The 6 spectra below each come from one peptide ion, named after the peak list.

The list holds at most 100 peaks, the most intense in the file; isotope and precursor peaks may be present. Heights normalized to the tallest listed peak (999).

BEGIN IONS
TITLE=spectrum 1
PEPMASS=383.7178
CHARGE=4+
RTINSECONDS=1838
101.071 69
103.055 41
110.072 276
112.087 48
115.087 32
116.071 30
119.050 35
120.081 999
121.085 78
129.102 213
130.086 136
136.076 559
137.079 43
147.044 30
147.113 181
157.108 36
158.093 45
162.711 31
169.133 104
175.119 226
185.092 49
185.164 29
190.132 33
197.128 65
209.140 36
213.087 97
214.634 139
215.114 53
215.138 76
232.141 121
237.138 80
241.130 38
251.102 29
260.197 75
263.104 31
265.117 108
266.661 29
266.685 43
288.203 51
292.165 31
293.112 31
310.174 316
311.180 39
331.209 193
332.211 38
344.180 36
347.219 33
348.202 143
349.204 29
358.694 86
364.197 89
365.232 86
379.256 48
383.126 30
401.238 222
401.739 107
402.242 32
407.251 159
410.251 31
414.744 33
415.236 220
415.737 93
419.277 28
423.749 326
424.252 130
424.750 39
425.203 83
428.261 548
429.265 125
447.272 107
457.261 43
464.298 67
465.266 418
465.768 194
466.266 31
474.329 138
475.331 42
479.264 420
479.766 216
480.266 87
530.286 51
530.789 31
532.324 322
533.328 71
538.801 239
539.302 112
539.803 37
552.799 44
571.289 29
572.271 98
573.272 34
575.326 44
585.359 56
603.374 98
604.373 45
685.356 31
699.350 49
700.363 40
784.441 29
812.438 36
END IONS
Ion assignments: 175.119 [y(1)+ +R], 232.141 [y(2)+ +G], 331.209 [y(3)+ +V], 428.261 [y(4)+ +P], 214.634 [y(4)++], 575.326 [y(5)+ +F], 358.694 [b(7)++], 415.236 [b(8)++ +L], 479.264 [b(9)++ +Q], 552.799 [b(10)++ +F], 157.108 [y(1)-H2O+], 158.093 [y(1)-NH3+], 215.114 [y(2)-NH3+], 410.251 [y(4)-H2O+], 241.130 [b(2)-NH3+], 571.289 [b(5)-NH3+], 699.350 [b(7)-NH3+], 812.438 [b(8)-NH3+], 101.071 [immonium Q], 112.087 [immonium R-NH3], 120.081 [immonium F], 121.085 [immonium F iso1], 215.138 [y(4)++ iso1], 332.211 [y(3)+ iso1], 415.737 [b(8)++ iso1], 429.265 [y(4)+ iso1], 479.766 [b(9)++ iso1], 480.266 [b(9)++ iso2]
Top candidate: TRSSRAGLQFPVGR - high, 99%

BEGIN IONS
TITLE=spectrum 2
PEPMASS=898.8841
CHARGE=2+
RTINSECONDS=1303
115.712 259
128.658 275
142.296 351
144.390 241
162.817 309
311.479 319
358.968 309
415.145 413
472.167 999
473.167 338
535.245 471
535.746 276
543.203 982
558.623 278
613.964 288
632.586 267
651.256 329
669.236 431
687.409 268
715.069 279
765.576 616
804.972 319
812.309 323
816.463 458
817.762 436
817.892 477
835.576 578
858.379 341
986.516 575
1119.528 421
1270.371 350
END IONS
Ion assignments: 858.379 [y(9)+], 535.245 [y(12)++ +PGG], 415.145 [b(4)+], 472.167 [b(5)+ +G], 543.203 [b(6)+ +A], 1119.528 [y(14)-CH4SO+], 473.167 [b(5)+ iso1], 535.746 [y(12)++ iso1]
Top candidate: [+42.0106]-ADDAGAAGGPGGPGGPGM[+15.9949]GNR - fairly high, 90%

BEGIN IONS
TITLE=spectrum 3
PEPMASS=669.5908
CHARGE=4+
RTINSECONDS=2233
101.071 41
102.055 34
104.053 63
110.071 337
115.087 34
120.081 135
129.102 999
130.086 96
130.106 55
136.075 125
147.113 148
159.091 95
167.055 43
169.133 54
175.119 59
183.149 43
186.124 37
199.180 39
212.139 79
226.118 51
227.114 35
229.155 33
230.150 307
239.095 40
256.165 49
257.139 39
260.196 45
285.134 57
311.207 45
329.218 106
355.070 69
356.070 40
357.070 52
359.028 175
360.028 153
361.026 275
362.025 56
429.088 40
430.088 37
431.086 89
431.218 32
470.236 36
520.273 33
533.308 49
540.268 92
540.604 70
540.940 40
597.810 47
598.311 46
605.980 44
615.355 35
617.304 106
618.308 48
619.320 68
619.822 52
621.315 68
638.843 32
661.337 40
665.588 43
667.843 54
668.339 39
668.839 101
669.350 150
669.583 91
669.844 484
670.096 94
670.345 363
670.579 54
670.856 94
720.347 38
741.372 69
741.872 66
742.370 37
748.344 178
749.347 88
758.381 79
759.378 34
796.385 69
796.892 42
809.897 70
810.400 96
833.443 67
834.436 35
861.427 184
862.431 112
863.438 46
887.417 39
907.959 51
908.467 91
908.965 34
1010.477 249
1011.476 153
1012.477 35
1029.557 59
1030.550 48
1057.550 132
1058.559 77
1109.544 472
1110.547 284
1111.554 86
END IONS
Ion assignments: 147.113 [y(1)+ +K], 520.273 [y(5)+], 621.315 [y(6)+ +T], 758.381 [y(7)+ +H], 887.417 [y(8)+ +E], 667.843 [y(12)++], 741.372 [y(13)++ +F], 809.897 [y(14)++ +H], 540.268 [y(14)+++], 907.959 [y(16)++ +PV], 470.236 [b(4)+], 617.304 [b(5)+ +F], 748.344 [b(6)+ +M], 861.427 [b(7)+ +L], 431.218 [b(7)++], 1057.550 [b(9)+ +PV], 597.810 [b(10)++ +H], 129.102 [y(1)-H2O+], 130.086 [y(1)-NH3+], 230.150 [y(2)-H2O+], 227.114 [b(2)-NH3+], 720.347 [a(6)+], 1029.557 [a(9)+], 102.055 [immonium E], 104.053 [immonium M], 110.071 [immonium H], 120.081 [immonium F], 136.075 [immonium Y], 130.106 [y(1)-H2O+ iso1], 540.604 [y(14)+++ iso1], 540.940 [y(14)+++ iso2], 598.311 [b(10)++ iso1], 618.308 [b(5)+ iso1], 741.872 [y(13)++ iso1], 742.370 [y(13)++ iso2], 749.347 [b(6)+ iso1], 759.378 [y(7)+ iso1], 810.400 [y(14)++ iso1], 862.431 [b(7)+ iso1], 863.438 [b(7)+ iso2], 908.467 [y(16)++ iso1], 908.965 [y(16)++ iso2], 1058.559 [b(9)+ iso1]
Top candidate: SRPEFMLPVHFYGKVEHTNTGTK - high, 99%

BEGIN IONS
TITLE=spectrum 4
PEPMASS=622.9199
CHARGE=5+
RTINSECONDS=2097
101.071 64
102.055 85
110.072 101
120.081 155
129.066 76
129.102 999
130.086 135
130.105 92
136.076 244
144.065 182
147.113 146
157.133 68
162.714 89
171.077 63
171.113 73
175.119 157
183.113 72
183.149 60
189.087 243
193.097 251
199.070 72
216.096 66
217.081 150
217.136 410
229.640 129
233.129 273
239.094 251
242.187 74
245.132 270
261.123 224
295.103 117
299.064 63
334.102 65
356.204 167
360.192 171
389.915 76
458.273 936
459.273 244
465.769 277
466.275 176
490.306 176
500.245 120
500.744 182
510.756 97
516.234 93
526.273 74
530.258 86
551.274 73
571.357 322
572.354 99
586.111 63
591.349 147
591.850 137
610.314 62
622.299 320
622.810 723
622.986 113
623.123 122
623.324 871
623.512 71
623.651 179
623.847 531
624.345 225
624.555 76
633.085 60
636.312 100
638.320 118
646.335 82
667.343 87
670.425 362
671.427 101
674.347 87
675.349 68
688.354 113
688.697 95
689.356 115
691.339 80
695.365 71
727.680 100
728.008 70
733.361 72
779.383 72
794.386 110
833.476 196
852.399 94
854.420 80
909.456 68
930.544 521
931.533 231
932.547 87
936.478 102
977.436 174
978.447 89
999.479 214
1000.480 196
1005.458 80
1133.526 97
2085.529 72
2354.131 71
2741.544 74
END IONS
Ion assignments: 175.119 [y(1)+ +R], 458.273 [y(4)+ +PSV], 229.640 [y(4)++], 571.357 [y(5)+ +L], 670.425 [y(6)+ +V], 833.476 [y(7)+ +Y], 930.544 [y(8)+ +P], 465.769 [y(8)++], 688.354 [y(19)+++], 217.081 [b(2)+ +DT], 674.347 [b(6)+], 551.274 [b(15)+++], 727.680 [b(20)+++], 199.070 [b(2)-H2O+], 189.087 [a(2)+], 360.192 [internal-PYV], 136.076 [immonium Y], 459.273 [y(4)+ iso1], 466.275 [y(8)++ iso1], 671.427 [y(6)+ iso1], 675.349 [b(6)+ iso1], 728.008 [b(20)+++ iso1]
Top candidate: DTNSKKM[+15.9949]NLGVGAYRDDNGKPYVLPSVR - fairly high, 90%

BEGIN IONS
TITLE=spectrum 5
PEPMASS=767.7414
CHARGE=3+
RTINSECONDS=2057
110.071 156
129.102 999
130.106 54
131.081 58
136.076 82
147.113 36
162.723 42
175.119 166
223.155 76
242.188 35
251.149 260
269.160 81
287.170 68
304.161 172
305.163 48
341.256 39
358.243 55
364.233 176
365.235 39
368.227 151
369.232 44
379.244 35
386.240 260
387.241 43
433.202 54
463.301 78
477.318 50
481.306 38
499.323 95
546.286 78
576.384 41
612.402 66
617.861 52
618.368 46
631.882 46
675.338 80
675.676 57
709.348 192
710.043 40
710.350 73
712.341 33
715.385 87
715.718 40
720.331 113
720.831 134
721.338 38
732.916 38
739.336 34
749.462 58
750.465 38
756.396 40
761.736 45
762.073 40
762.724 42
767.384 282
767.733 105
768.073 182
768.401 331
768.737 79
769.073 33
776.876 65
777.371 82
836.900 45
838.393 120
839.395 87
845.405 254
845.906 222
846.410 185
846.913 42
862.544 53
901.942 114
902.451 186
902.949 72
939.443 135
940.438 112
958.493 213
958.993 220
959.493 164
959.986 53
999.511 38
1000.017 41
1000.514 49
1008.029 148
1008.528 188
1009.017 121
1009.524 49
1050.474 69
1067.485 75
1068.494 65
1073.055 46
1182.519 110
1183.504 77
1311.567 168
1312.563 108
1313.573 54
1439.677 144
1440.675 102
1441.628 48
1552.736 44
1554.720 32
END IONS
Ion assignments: 175.119 [y(1)+ +R], 304.161 [y(2)+ +E], 433.202 [y(3)+ +E], 546.286 [y(4)+ +L], 709.348 [y(5)+ +Y], 838.393 [y(6)+ +E], 939.443 [y(7)+ +T], 1067.485 [y(8)+ +Q], 1182.519 [y(9)+ +D], 1311.567 [y(10)+ +E], 1439.677 [y(11)+ +K], 720.331 [y(11)++], 1552.736 [y(12)+ +L], 776.876 [y(12)++], 845.405 [y(13)++ +H], 901.942 [y(14)++ +L], 958.493 [y(15)++ +I], 1008.029 [y(16)++ +V], 287.170 [b(3)+ +GTK], 386.240 [b(4)+ +V], 499.323 [b(5)+ +I], 612.402 [b(6)+ +L], 749.462 [b(7)+ +H], 862.544 [b(8)+ +L], 617.861 [b(11)++ +KED], 1050.474 [y(8)-NH3+], 836.900 [y(13)-NH3++], 999.511 [y(16)-NH3++], 269.160 [b(3)-H2O+], 368.227 [b(4)-H2O+], 481.306 [b(5)-H2O+], 131.081 [a(2)+], 358.243 [a(4)+], 761.736 [p-H2O+++], 223.155 [internal-LH-CO], 242.188 [internal-LK], 251.149 [internal-LH], 341.256 [internal-KVI], 364.233 [internal-ILH], 379.244 [internal-HLK], 463.301 [internal-VILH], 477.318 [internal-ILHL], 110.071 [immonium H], 136.076 [immonium Y], 305.163 [y(2)+ iso1], 365.235 [internal-ILH iso1], 369.232 [b(4)-H2O+ iso1], 387.241 [b(4)+ iso1], 618.368 [b(11)++ iso1], 710.350 [y(5)+ iso1], 720.831 [y(11)++ iso1], 721.338 [y(11)++ iso2], 750.465 [b(7)+ iso1], 762.073 [p-H2O+++ iso1], 777.371 [y(12)++ iso1], 839.395 [y(6)+ iso1], 845.906 [y(13)++ iso1], 846.410 [y(13)++ iso2], 846.913 [y(13)++ iso3], 902.451 [y(14)++ iso1], 902.949 [y(14)++ iso2], 958.993 [y(15)++ iso1], 959.493 [y(15)++ iso2], 1000.017 [y(16)-NH3++ iso1], 1000.514 [y(16)-NH3++ iso2], 1008.528 [y(16)++ iso1], 1068.494 [y(8)+ iso1], 1312.563 [y(10)+ iso1], 1313.573 [y(10)+ iso2], 1440.675 [y(11)+ iso1]
Top candidate: GTKVILHLKEDQTEYLEER - high, 99%

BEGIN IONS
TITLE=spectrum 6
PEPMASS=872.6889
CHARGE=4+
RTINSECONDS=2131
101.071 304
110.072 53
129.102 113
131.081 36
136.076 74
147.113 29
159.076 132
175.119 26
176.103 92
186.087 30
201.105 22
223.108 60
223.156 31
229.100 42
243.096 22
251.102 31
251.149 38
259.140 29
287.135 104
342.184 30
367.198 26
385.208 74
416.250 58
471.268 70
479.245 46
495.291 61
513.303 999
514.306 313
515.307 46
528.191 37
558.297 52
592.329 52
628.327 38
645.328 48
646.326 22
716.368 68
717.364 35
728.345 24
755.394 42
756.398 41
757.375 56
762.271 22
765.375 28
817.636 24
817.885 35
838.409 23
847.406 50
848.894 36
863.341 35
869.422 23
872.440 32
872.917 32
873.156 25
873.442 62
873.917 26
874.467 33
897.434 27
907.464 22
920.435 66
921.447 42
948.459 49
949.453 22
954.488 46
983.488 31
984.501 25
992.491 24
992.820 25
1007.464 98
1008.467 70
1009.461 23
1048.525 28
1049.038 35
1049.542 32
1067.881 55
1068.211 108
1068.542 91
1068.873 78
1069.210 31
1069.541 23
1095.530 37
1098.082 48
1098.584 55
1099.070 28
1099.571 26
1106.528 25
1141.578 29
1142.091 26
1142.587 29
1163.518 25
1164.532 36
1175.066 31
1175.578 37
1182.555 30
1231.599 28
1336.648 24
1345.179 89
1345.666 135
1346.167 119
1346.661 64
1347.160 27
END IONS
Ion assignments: 147.113 [y(1)+ +K], 416.250 [y(4)+ +PTA], 513.303 [y(5)+ +P], 628.327 [y(6)+ +D], 757.375 [y(7)+ +E], 920.435 [y(8)+ +Y], 1007.464 [y(9)+ +S], 1106.528 [y(10)+ +V], 838.409 [y(16)++], 1067.881 [y(29)+++], 159.076 [b(2)+ +TG], 287.135 [b(3)+ +Q], 765.375 [b(7)+], 992.491 [b(27)+++], 129.102 [y(1)-H2O+], 495.291 [y(5)-H2O+], 131.081 [a(2)+], 259.140 [a(3)+], 186.087 [internal-GQ], 201.105 [internal-PM-CO], 223.108 [internal-SY-CO], 223.156 [internal-IH-CO], 229.100 [internal-PM], 251.102 [internal-SY], 251.149 [internal-IH], 342.184 [internal-PMI], 367.198 [internal-PPTA], 479.245 [internal-PMIH], 592.329 [internal-PMIHI], 755.394 [internal-PMIHIY], 101.071 [immonium Q], 110.072 [immonium H], 136.076 [immonium Y], 514.306 [y(5)+ iso1], 515.307 [y(5)+ iso2], 756.398 [internal-PMIHIY iso1], 921.447 [y(8)+ iso1], 992.820 [b(27)+++ iso1], 1008.467 [y(9)+ iso1], 1068.211 [y(29)+++ iso1], 1068.542 [y(29)+++ iso2], 1068.873 [y(29)+++ iso3]
Top candidate: TGQPMIHIYLDKETGKPKGDATVSYEDPPTAK - high, 99%

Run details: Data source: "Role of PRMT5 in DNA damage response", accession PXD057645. The biological material was derived from Homo sapiens. Conditions of this sample: treatment: untreated. Proteolytic enzyme: trypsin. Instrument and fragmentation method: Orbitrap Exploris 240, HCD.